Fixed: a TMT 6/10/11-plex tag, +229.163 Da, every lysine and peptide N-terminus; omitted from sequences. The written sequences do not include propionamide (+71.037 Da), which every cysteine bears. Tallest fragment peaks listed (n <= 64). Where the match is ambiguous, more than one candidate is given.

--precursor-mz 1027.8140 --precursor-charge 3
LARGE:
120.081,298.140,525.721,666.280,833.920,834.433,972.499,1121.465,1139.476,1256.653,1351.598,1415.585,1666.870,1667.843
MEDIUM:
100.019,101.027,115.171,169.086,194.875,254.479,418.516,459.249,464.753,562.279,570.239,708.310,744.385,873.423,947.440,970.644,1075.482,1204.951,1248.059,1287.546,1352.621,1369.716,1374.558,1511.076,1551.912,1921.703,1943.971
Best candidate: M(+15.99)CDPGM(+15.99)TAFEPEALGNLVEGLDFHR [good, 90%]
Chemical formula: C130[13C]4H206N33[15N]O43S3
Monoisotopic mass: 3080.4245 Da
Error: -1.4 ppm
Intensity explained: 55%
Cleavages seen: 9 of 24
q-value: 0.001
Source protein: Calcium/calmodulin-dependent protein kinase type II subunit alpha (Camk2a, P11798)
Precursor neutral mass: 3080.420 Da
Residues the ladder does not order: M1-D3, P4-A8, F9-E10, P11-A13, G15-L17, G20-D22, F23-R25
Identified fragments:
m/z 1256.653: y11
m/z 666.280: b3
m/z 1415.585: b10
m/z 1666.870: y15
m/z 972.499: y8
m/z 298.140: internal PEA
m/z 1121.465: b8-18
m/z 833.920: y15^2
m/z 120.081: imm. F
m/z 1351.598: b10-64
m/z 1139.476: b8
m/z 744.385: y6
m/z 873.423: y7
m/z 1369.716: y12
m/z 459.249: y3
m/z 1075.482: b8-64

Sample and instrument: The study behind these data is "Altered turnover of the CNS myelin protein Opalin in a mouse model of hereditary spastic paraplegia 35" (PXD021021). Taxon: Mus musculus. The sample: material: brain myelin; mixed conditions: wild type and FA2H knockout at 6, 13 and 17 months. The sample was digested using trypsin. Instrument | LTQ Orbitrap Velos. These are deconvoluted peaks, so an ion of higher charge, the precursor included, can appear at its 1+ m/z.